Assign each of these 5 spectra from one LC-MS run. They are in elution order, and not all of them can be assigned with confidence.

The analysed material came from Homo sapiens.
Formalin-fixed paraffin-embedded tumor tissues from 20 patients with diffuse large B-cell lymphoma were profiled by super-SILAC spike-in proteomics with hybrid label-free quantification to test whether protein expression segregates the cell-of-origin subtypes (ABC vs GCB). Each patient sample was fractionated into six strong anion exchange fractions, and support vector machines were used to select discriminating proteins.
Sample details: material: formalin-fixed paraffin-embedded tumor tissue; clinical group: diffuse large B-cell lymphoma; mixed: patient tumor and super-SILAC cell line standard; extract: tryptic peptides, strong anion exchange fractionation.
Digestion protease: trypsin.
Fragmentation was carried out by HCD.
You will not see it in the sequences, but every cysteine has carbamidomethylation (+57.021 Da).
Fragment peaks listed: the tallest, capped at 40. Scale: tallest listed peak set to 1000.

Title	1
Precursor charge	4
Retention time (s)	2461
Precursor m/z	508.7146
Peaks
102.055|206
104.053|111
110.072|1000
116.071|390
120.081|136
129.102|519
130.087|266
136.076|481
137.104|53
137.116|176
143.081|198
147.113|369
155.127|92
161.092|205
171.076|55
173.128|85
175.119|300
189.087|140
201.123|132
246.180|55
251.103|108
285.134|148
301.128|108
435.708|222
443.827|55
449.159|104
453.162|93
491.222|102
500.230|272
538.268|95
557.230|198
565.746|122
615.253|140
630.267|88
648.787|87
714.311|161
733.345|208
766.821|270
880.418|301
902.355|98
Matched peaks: y1 +R at 175.119; y7²⁺ at 435.708; y8²⁺ +E at 500.230; y9²⁺ +M at 565.746; y10²⁺ +E at 630.267; y13²⁺ +GTD at 766.821; y16³⁺ +SSH at 615.253; b2 +ST at 189.087; b6 at 557.230; b9 +TDE at 902.355; y8-H2O²⁺ at 491.222; b2-H2O at 171.076; a2 at 161.092; internal SY at 251.103; imm. E at 102.055; imm. M at 104.053; imm. H at 110.072; imm. Y at 136.076
Best match: STSSHGTDEMESSSYRDR, good

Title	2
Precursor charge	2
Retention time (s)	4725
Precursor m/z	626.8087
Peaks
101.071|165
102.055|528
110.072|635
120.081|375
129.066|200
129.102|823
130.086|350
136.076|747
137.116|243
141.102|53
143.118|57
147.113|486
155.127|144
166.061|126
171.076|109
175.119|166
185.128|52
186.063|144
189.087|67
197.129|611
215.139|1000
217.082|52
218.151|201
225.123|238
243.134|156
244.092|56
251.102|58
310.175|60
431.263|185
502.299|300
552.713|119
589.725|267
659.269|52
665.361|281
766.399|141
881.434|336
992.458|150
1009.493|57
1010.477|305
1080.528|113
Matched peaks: y1 +K at 147.113; y2 +A at 218.151; y4 +NV at 431.263; y5 +A at 502.299; y6 +Y at 665.361; y8 +N[+0.9840]T at 881.434; y9 +E at 1010.477; b2 +EI at 243.134; y1-H2O at 129.102; y1-NH3 at 130.086; y9-H2O at 992.458; b2-H2O at 225.123; a1 at 102.055; a2 at 215.139; internal N[+0.9840]T-CO at 189.087; internal N[+0.9840]T at 217.082; imm. Y at 136.076
Best match: EIEN[+0.9840]TYANVAK, firm

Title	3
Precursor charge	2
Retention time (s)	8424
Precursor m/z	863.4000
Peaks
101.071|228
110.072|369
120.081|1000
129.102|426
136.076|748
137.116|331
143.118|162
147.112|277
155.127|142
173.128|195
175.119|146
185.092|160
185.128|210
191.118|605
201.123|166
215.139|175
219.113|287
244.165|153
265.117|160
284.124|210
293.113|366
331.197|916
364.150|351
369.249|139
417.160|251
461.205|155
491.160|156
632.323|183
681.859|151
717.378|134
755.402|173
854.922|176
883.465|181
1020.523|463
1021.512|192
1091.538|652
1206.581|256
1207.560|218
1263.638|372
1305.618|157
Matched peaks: y1 +K at 147.112; y3 +PS at 331.197; y10 at 1091.538; y12 +VD at 1305.618; b2 +AF at 219.113; y1-H2O at 129.102; a2 at 191.118; internal TFD at 364.150; internal N[+0.9840]SVD at 417.160; internal DPTF at 461.205; imm. F at 120.081
Best match: AFN[+0.9840]SVDPTFDNSVPSK, good

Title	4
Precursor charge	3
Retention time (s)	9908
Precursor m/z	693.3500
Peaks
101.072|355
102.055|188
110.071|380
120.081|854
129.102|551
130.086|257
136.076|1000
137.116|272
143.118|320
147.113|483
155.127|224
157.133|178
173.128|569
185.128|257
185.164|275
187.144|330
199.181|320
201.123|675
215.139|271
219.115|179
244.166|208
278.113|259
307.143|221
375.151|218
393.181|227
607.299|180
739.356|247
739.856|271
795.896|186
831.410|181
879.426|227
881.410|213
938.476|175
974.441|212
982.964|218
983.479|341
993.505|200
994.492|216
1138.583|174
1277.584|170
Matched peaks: y1 +K at 147.113; y2 +C at 307.143; y8 at 938.476; y11 +SDH at 1277.584; y13²⁺ +SI at 739.356; y14²⁺ +I at 795.896; y15²⁺ +A at 831.410; y18²⁺ +SN[+0.9840]T at 982.964; b2 +IS at 201.123; y1-H2O at 129.102; y1-NH3 at 130.086; y18-NH3²⁺ at 974.441; a2 at 173.128; internal SN[+0.9840]TA at 375.151; imm. Q at 101.072; imm. H at 110.071; imm. F at 120.081; y13²⁺ 13C at 739.856
Best match: ISN[+0.9840]TAISISDHTALAQFCK, tentative or ISNTAISISDHTALAQFCK via the M+1 peak, tentative

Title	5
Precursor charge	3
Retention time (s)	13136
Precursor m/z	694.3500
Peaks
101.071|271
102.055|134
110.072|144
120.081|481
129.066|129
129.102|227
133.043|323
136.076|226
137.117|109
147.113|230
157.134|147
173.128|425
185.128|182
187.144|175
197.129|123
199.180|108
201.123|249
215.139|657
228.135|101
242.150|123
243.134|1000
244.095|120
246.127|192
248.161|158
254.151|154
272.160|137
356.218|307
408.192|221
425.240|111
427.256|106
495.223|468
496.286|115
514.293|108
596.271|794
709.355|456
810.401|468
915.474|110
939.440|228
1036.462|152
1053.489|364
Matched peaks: y1 +K at 147.113; y2 +T at 248.161; y3 +C at 408.192; y4 +S at 495.223; y5 +T at 596.271; y6 +L at 709.355; y7 +T at 810.401; y8 +E at 939.440; y9 +N at 1053.489; b2 +LE at 243.134; b3 +L at 356.218; b4 +A at 427.256; b5 +S at 514.293; y1-H2O at 129.102; y9-NH3 at 1036.462; a2 at 215.139; internal LA-CO at 157.134; internal SL-CO at 173.128; internal LA at 185.128; internal SL at 201.123; internal LN at 228.135; internal LQ at 242.150; internal NE at 244.095; internal LAS-H2O at 254.151; internal LAS at 272.160; imm. Q at 101.071; imm. E at 102.055; imm. C(cam) at 133.043
Best match: LELASLQCLNETLTSCTK, firm